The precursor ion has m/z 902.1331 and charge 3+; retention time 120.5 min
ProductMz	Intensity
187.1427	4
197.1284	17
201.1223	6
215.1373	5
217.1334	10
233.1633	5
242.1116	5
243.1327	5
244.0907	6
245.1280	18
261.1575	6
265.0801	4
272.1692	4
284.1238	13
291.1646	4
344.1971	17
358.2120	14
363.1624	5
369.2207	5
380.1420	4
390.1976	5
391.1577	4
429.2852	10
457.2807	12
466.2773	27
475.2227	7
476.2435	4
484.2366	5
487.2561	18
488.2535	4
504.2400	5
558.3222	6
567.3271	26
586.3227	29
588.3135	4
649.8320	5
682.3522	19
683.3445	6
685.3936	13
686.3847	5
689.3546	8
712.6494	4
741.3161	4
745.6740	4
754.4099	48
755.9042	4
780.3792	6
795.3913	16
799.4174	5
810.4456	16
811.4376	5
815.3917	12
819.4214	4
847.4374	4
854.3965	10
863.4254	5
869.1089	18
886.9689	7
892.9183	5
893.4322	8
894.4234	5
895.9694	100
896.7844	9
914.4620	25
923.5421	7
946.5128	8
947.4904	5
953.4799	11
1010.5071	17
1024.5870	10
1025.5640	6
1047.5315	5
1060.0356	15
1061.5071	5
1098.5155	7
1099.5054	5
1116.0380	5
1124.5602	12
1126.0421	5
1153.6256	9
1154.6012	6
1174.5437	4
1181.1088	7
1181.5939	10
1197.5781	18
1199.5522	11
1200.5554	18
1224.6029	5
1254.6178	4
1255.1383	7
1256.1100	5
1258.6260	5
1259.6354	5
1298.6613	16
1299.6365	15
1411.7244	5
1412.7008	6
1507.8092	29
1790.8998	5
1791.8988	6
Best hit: VPFLEVNDPGEPSGLETLKDTPPPR
Conf.: 99%
Molecular formula: C121H190N30O40 | Calculated mass: 2703.3756 Da | Mass error: +0.7 ppm | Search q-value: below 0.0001 | Order taken from the database: G10-E11, P12-L15, T17-L18, P24-R25
Matched peaks: 895.97 [y17++], 754.41 [y14++], 586.32 [b5], 1507.81 [y14], 466.28 [y4], 567.33 [y5], 914.46 [b8], 682.35 [y6], 487.26 [internal PFLE], 245.13 [internal PF], 869.11 [y24+++], 1197.58 [b11], 1010.51 [y19++], 344.20 [b3], 197.13 [b2], 810.45 [y7], 1060.04 [y20++], 358.21 [internal PFL], 284.12 [internal PGE], 685.39 [b6], 1124.56 [y21++], 457.28 [b4], 953.48 [y18++], 1024.59 [y9], 429.29 [a4], 217.13 [internal PF-CO], 1153.63 [y10], 1181.11 [y22++], 886.97 [y17-H2O++], 261.16 [internal FL], 484.24 [internal PSGLE], 233.16 [internal FL-CO], 1116.04 [y21-NH3++], 215.14 [internal TL], 242.11 [internal PSG], 243.13 [internal LE], 369.22 [y3], 847.44 [y16++], 187.14 [internal TL-CO], 272.17 [y2]

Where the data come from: Species listed for the study: Homo sapiens and Mus musculus. The protein sample was treated with trypsin for digestion. Analysis was carried out on Q Exactive.